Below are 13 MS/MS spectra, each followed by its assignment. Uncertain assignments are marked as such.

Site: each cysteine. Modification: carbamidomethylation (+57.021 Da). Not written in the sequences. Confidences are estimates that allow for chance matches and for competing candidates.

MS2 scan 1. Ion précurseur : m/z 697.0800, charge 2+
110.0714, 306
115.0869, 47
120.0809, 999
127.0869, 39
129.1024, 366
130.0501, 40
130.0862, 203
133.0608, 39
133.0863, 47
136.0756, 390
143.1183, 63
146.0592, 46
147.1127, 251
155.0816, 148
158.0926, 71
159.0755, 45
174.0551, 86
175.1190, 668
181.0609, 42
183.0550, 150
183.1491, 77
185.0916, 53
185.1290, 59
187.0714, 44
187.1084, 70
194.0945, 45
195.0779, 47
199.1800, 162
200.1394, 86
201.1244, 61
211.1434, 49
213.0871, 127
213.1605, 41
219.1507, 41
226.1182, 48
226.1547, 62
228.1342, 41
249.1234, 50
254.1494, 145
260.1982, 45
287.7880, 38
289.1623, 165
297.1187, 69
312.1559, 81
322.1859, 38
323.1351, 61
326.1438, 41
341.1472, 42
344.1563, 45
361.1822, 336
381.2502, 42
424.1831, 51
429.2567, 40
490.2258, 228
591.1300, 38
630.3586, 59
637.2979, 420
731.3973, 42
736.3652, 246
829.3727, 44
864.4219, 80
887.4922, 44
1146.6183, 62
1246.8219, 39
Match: not identified
Measured neutral mass: 1392.145 Da

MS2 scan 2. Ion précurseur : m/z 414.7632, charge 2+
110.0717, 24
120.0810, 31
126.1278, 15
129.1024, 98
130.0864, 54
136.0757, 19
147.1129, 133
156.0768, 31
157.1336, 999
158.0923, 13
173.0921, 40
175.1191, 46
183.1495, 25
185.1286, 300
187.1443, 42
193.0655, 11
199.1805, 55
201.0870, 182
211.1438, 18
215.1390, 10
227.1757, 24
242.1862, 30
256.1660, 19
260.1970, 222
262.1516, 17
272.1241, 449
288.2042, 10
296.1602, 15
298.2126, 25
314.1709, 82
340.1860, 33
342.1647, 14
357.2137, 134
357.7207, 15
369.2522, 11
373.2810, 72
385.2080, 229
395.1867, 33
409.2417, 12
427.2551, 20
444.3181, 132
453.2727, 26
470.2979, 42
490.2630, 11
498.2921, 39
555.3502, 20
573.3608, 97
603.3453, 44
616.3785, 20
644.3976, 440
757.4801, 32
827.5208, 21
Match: ALAEALLK (98%)
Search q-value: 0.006
Measured neutral mass: 827.512 Da
Annotated peaks: 157.1336 is a2; 272.1241 is AEA internal; 644.3976 is y6; 185.1286 is b2; 385.2080 is b4; 260.1970 is y2; 201.0870 is AE internal; 357.2137 is a4; 147.1129 is y1; 444.3181 is y4; 129.1024 is y1-H2O; 573.3608 is y5; 314.1709 is LAE internal; 373.2810 is y3; 199.1805 is LL-CO internal; 130.0864 is y1-NH3; 173.0921 is AE-CO internal; 757.4801 is y7; 242.1862 is y2-H2O; 298.2126 is ALL internal; 227.1757 is LL internal; 427.2551 is EALL internal; 555.3502 is y5-H2O; 256.1660 is b3; 296.1602 is LAE-H2O internal

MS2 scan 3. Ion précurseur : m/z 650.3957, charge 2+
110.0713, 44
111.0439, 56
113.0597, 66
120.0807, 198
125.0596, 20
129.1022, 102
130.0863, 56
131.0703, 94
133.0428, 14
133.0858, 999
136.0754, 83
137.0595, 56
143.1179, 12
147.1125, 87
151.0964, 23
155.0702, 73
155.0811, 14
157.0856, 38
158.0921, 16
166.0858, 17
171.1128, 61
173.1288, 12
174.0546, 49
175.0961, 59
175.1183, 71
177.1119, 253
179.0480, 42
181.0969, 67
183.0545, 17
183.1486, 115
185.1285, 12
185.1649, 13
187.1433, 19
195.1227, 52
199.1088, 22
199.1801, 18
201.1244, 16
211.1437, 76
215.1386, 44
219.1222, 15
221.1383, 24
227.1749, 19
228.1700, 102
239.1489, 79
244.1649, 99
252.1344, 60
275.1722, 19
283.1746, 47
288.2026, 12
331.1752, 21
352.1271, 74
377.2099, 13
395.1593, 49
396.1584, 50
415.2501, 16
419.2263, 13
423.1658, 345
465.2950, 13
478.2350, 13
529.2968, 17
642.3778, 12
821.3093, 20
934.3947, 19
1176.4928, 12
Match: unassigned
Measured neutral mass: 1298.777 Da

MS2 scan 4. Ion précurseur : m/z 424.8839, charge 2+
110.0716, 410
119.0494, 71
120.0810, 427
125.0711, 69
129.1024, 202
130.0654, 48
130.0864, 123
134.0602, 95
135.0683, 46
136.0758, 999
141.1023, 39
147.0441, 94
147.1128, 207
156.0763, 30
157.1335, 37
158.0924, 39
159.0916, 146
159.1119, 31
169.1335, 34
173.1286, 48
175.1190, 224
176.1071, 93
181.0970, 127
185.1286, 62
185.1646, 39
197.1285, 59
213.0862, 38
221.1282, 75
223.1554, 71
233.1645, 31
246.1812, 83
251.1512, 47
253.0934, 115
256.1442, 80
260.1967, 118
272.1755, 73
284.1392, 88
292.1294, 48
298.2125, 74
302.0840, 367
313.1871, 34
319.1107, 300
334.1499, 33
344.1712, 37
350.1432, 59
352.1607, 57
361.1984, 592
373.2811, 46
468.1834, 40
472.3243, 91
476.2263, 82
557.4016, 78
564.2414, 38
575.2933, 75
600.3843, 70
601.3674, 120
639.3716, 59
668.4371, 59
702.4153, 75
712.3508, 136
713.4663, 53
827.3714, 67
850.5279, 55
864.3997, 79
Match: none found
Measured neutral mass: 847.753 Da

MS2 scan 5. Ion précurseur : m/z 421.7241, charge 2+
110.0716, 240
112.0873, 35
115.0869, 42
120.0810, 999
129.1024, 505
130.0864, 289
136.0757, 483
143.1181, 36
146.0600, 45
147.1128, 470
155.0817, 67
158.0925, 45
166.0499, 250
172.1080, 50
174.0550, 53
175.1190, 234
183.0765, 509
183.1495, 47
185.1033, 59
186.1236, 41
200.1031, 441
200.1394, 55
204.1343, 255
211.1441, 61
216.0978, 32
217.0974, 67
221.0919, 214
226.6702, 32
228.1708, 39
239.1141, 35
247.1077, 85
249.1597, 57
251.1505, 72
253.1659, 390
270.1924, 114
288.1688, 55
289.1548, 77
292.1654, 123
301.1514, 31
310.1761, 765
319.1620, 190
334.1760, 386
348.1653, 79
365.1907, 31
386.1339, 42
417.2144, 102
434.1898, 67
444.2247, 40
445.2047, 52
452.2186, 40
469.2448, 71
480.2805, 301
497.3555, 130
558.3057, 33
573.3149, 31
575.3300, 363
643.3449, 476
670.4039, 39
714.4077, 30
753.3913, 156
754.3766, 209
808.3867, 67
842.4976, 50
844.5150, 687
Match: AQYGLYK (65%)
Measured neutral mass: 841.434 Da
Annotated peaks: 310.1761 is y2; 183.0765 is b2-NH3; 129.1024 is y1-H2O; 136.0757 is imm Y; 643.3449 is y5; 147.1128 is y1; 200.1031 is b2; 334.1760 is YGL internal; 480.2805 is y4; 130.0864 is y1-NH3; 754.3766 is y6-NH3; 292.1654 is y2-H2O; 172.1080 is a2

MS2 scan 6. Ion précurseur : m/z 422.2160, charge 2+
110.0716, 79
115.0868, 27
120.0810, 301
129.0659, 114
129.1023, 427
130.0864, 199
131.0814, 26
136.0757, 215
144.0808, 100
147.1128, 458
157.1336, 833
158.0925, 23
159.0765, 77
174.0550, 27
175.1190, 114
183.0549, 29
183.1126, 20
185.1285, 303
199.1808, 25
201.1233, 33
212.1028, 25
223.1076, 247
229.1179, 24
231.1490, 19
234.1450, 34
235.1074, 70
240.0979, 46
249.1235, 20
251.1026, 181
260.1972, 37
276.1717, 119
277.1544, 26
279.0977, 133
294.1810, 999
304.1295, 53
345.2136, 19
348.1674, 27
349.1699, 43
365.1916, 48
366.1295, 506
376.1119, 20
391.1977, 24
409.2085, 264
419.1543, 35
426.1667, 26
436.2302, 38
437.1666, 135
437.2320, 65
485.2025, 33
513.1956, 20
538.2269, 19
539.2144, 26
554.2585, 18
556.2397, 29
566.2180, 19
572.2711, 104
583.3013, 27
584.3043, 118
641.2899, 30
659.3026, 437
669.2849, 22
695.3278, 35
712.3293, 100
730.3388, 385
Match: LASYDFK (98%)
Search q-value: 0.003
Measured neutral mass: 842.417 Da
Annotated peaks: 294.1810 is y2; 157.1336 is a2; 366.1295 is SYD internal; 147.1128 is y1; 659.3026 is y5; 129.1023 is y1-H2O; 730.3388 is y6; 185.1285 is b2; 120.0810 is imm F; 409.2085 is y3; 223.1076 is SY-CO internal; 136.0757 is imm Y; 130.0864 is y1-NH3; 251.1026 is SY internal; 437.1666 is ASYD internal; 279.0977 is YD internal; 276.1717 is y2-H2O; 572.2711 is y4; 712.3293 is y6-H2O; 159.0765 is AS internal; 641.2899 is y5-H2O; 426.1667 is YDF internal; 277.1544 is y2-NH3; 131.0814 is AS-CO internal; 391.1977 is y3-H2O; 513.1956 is SYDF internal; 554.2585 is y4-H2O

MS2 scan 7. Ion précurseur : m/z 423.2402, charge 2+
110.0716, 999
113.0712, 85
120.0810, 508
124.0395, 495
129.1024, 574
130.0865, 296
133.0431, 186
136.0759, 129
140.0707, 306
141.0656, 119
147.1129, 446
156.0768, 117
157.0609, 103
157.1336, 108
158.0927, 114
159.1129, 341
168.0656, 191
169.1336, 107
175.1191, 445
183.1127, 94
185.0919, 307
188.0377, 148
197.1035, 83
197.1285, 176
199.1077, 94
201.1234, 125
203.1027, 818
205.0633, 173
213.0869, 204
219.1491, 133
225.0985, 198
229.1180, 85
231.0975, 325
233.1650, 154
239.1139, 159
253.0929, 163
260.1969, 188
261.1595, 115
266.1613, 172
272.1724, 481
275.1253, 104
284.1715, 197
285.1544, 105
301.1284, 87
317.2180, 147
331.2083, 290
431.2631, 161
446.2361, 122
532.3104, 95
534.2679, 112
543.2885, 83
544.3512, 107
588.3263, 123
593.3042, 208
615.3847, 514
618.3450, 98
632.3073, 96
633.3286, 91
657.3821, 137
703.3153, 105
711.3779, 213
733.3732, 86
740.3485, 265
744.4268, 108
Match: TEALNGIK (99%)
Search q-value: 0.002
Measured neutral mass: 844.466 Da
Annotated peaks: 203.1027 is a2; 129.1024 is y1-H2O; 615.3847 is y6; 147.1129 is y1; 231.0975 is b2; 130.0865 is y1-NH3; 213.0869 is b2-H2O; 260.1969 is y2; 431.2631 is y4; 317.2180 is y3; 744.4268 is y7; 544.3512 is y5; 285.1544 is LNG internal

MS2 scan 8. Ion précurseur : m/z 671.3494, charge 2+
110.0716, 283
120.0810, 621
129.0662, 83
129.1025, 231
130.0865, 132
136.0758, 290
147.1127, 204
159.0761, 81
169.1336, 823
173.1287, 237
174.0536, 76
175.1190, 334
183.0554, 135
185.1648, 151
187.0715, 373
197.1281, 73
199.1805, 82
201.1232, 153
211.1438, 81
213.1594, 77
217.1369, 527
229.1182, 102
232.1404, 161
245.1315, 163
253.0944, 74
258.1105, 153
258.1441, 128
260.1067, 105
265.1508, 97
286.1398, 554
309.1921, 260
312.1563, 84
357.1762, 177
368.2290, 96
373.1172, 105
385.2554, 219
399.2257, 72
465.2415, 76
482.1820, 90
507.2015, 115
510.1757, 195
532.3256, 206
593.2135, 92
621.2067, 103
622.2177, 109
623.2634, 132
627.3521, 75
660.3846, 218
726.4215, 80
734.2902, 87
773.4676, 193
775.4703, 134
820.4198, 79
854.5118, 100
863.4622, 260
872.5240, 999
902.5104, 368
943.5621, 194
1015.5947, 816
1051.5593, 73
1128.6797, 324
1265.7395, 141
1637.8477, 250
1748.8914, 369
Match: unassigned
Measured neutral mass: 1340.684 Da

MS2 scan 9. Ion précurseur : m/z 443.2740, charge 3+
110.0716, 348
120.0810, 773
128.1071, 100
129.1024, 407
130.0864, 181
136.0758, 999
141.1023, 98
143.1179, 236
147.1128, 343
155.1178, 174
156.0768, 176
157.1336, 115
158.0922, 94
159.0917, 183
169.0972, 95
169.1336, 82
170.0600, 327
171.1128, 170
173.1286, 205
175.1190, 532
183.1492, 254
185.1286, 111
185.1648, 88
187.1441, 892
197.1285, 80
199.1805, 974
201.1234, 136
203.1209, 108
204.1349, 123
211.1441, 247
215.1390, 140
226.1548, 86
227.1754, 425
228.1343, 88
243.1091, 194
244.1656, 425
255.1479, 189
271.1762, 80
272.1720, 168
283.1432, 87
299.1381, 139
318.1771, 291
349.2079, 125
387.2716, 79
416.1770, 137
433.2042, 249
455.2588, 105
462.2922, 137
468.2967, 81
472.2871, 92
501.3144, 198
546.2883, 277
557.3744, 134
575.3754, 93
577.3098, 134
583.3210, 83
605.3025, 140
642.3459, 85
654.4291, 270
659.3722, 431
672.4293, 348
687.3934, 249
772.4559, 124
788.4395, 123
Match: no reliable match
Measured neutral mass: 1326.800 Da

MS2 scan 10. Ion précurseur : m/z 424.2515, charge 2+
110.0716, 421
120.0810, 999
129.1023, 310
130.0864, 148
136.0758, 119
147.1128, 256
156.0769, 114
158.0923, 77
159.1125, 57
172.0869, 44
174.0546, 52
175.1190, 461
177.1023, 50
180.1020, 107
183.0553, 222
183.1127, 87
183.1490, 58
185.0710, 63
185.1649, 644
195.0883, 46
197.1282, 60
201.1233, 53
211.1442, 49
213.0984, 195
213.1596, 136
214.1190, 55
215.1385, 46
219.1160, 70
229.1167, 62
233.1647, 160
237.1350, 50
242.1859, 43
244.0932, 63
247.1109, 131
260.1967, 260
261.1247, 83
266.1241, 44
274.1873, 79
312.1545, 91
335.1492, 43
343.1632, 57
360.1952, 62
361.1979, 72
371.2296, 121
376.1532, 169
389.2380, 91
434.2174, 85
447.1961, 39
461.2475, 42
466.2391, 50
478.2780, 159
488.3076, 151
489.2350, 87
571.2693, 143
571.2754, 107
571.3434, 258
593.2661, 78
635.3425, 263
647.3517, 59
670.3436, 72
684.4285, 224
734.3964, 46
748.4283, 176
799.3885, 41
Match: VLM[Oxidation]VELK (60%) or VIM[Oxidation]VEIK (35%)
I/L variants: identical fragment masses.
Measured neutral mass: 846.488 Da
Annotated peaks (first sequence): 185.1649 is a2; 129.1023 is y1-H2O; 635.3425 is y5; 260.1967 is y2; 571.3434 is y5-CH4SO; 147.1128 is y1; 684.4285 is y6-CH4SO; 748.4283 is y6; 376.1532 is M[Oxidation]VE internal; 488.3076 is y4; 130.0864 is y1-NH3; 213.1596 is b2; 371.2296 is y3-H2O; 389.2380 is y3; 489.2350 is LM[Oxidation]VE internal; 360.1952 is b3; 242.1859 is y2-H2O

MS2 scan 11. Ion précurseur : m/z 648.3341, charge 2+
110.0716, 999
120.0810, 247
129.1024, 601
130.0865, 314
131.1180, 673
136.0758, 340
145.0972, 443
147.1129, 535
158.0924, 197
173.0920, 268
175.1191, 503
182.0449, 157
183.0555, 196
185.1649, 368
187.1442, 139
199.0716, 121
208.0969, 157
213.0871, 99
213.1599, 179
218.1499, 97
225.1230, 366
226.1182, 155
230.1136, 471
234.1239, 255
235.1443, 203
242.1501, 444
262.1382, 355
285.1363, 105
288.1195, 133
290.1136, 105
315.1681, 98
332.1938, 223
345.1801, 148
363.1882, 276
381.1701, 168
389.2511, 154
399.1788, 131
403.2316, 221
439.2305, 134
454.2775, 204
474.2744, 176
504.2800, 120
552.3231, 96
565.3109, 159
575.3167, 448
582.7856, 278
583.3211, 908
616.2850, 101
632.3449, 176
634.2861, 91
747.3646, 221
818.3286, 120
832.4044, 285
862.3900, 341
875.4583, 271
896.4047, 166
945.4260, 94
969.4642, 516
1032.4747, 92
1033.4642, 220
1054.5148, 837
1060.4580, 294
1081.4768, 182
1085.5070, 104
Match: unknown
Measured neutral mass: 1294.654 Da

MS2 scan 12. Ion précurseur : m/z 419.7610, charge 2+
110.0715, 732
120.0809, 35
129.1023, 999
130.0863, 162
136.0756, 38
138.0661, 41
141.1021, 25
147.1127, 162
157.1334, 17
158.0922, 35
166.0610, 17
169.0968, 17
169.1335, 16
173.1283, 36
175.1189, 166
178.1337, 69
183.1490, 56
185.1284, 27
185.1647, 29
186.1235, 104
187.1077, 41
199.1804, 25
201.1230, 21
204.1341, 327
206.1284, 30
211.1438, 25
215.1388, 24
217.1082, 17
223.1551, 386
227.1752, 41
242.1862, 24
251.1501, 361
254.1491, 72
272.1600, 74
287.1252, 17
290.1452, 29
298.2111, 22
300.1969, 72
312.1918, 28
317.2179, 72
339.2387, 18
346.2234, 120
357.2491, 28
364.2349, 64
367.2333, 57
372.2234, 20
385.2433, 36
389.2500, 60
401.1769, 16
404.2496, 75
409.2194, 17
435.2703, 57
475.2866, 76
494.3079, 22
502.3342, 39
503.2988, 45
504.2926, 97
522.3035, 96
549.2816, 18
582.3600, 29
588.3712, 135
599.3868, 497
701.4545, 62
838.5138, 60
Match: HLLASIGK (99%)
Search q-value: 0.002
Measured neutral mass: 837.507 Da
Annotated peaks: 129.1023 is y1-H2O; 110.0715 is imm H; 223.1551 is a2; 251.1501 is b2; 204.1341 is y2; 130.0863 is y1-NH3; 147.1127 is y1; 588.3712 is y6; 346.2234 is b3-H2O; 186.1235 is y2-H2O; 504.2926 is b5-H2O; 522.3035 is b5; 475.2866 is y5; 404.2496 is y4; 272.1600 is LAS internal; 254.1491 is LAS-H2O internal; 317.2179 is y3; 364.2349 is b3; 701.4545 is y7; 838.5138 is parent; 435.2703 is b4; 187.1077 is y2-NH3; 227.1752 is LL internal; 173.1283 is SI-CO internal; 385.2433 is LLAS internal; 185.1284 is LA internal; 199.1804 is LL-CO internal; 494.3079 is a5; 298.2111 is LLA internal; 201.1230 is SI internal; 157.1334 is LA-CO internal

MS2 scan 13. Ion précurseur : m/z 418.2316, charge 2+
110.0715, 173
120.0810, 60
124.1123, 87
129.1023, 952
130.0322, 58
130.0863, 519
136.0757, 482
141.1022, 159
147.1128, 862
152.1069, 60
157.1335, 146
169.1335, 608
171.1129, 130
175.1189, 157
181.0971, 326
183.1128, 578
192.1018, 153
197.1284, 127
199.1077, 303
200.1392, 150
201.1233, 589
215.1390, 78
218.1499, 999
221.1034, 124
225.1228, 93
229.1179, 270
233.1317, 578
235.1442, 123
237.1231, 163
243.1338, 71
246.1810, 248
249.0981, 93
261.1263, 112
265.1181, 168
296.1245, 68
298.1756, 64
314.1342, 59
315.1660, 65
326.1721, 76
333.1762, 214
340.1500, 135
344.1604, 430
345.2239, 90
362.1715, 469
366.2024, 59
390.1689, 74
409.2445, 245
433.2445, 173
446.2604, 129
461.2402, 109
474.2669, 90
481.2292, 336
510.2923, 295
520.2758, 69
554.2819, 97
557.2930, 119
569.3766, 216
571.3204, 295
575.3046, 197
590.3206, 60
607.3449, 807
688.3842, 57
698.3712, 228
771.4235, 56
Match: LDPTYVK (70%)
Measured neutral mass: 834.449 Da
Annotated peaks: 129.1023 is y1-H2O; 147.1128 is y1; 607.3449 is y5; 201.1233 is a2; 130.0863 is y1-NH3; 136.0757 is imm Y; 362.1715 is PTY internal; 344.1604 is PTY-H2O internal; 510.2923 is y4; 229.1179 is b2; 246.1810 is y2; 409.2445 is y3; 461.2402 is PTYV internal; 326.1721 is b3; 296.1245 is DPT-H2O internal; 298.1756 is a3; 590.3206 is y5-NH3; 314.1342 is DPT internal

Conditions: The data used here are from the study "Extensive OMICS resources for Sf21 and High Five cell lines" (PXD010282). Species listed for the study: Spodoptera frugiperda and Trichoplusia ni. enzyme=trypsin. Peaks come from MaxQuant's processed lists, in which most multiply charged fragments are given as 1+.